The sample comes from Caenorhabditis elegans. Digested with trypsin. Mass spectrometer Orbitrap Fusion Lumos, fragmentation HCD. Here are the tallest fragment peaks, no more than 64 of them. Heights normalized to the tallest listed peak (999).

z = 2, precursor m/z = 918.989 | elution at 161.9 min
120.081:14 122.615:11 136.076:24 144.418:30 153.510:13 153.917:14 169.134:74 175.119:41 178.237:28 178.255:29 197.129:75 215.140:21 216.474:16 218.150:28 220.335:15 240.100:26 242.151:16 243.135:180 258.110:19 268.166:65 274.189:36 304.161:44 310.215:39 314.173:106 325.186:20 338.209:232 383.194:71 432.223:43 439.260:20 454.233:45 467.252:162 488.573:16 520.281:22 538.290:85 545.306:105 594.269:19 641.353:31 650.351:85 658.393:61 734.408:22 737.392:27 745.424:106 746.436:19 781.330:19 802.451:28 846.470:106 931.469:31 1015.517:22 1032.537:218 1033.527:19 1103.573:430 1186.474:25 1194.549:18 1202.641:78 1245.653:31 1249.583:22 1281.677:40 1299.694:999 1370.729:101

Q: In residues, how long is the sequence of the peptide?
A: Peptide length = 17 residues.

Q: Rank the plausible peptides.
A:
#1 [Gln->pyro-Glu]-QLLEAPVADATSILQER [99%]

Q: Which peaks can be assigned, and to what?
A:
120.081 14 ?
122.615 11 ?
136.076 24 ?
144.418 30 ?
153.510 13 ?
153.917 14 ?
169.134 74 ?
175.119 41 y1
178.237 28 ?
178.255 29 ?
197.129 75 a2
215.140 21 internal LE-CO
216.474 16 ?
218.150 28 ?
220.335 15 ?
240.100 26 internal QE-H2O
242.151 16 internal LQ
243.135 180 internal LE
258.110 19 internal QE
268.166 65 internal APV
274.189 36 ?
304.161 44 y2
310.215 39 a3
314.173 106 internal LEA
325.186 20 ?
338.209 232 b3
383.194 71 internal PVAD
432.223 43 y3
439.260 20 a4
454.233 45 internal PVADA
467.252 162 b4
488.573 16 ?
520.281 22 b5-H2O
538.290 85 b5
545.306 105 y4
594.269 19 ?
641.353 31 ?
650.351 85 y12++
658.393 61 y5
734.408 22 b7
737.392 27 ?
745.424 106 y6
746.436 19 ?
781.330 19 ?
802.451 28 ?
846.470 106 y7
931.469 31 ?
1015.517 22 y9-NH3
1032.537 218 y9
1033.527 19 ?
1103.573 430 y10
1186.474 25 ?
1194.549 18 ?
1202.641 78 y11
1245.653 31 ?
1249.583 22 ?
1281.677 40 y12-H2O
1299.694 999 y12
1370.729 101 y13